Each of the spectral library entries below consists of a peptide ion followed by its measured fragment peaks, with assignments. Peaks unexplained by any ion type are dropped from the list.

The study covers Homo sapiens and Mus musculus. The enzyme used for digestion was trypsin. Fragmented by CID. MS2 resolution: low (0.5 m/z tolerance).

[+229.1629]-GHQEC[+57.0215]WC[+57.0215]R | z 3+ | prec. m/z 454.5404
175.1	7	y1+
212.5	9	b2++
276.6	28	b3++
287.2	4	b1+
335.0	16	y2+
341.1	40	y4++ or b4++
396.2	9	a2+
421.2	16	b5++
424.2	78	b2+
448.8	100	prec-H2O+++
460.7	28	y6-H2O++
469.7	6	y6++
505.3	11	b6-H2O++
514.2	3	b6++
521.1	27	y3+
522.2	7	y3+ iso1
552.1	5	b3+
594.3	5	b7++
681.2	41	y4+
Certainty: 0.99

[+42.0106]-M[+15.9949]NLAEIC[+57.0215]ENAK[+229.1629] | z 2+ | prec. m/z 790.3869
304.1	12	b2+
376.2	61	y1+
377.4	15	y1+ iso1
389.1	10	a3+
417.0	44	b3+
447.1	15	y2+
488.2	34	b4+
489.2	8	b4+ iso1
561.1	23	y3+
617.2	59	b5+
618.1	11	b5+ iso1
690.3	9	y4+
695.6	18	y10++
730.2	76	b6+
731.0	7	b6+ iso1
781.2	50	prec-H2O++
850.4	100	y5+
851.4	32	y5+ iso1
890.2	13	b7+
963.3	45	y6+
1092.4	38	y7+
1093.3	14	y7+ iso1
1163.3	38	y8+
1164.4	13	y8+ iso1
1204.3	62	b10+
1205.2	35	b10+ iso1
Certainty: 0.99

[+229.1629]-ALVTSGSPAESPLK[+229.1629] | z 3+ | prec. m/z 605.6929
293.7	25	y3++
337.2	15	y4++
376.0	16	y1+
471.8	7	b8++
476.9	13	y7-H2O++
485.9	49	y7++
507.3	21	b9++
513.3	12	b3+
529.2	5	y8++
571.7	42	b10++
586.3	99	y3+
587.4	21	y3+ iso1
599.7	100	prec-H2O+++
615.4	60	b11++
664.0	5	b12++
673.5	41	y4+
720.2	10	b13++
758.4	5	b6+
802.5	8	y5+
845.4	46	b7+
846.4	15	b7+ iso1
970.5	4	y7+
1013.5	5	b9+
1142.5	8	b10+
1143.4	3	b10+ iso1
1229.4	10	b11+
1230.3	5	b11+ iso1
Certainty: 0.99

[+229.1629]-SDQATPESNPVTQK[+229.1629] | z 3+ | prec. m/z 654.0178
303.1	5	y3++
376.2	51	y1+
377.4	7	y1+ iso1
401.2	42	y5++
479.8	8	b7++
501.7	5	y7++
504.2	28	y2+
505.2	5	y2+ iso1
587.3	5	y3-H2O+
605.3	48	y3+
614.9	60	y9++
628.7	20	b10++
648.0	23	prec-H2O+++
678.4	46	b11++
719.9	14	b12-H2O++
728.9	32	b12++
732.2	100	b5+
792.8	4	b13++
915.5	5	y6+
958.4	12	b7+
1045.5	10	b8+
Certainty: 0.99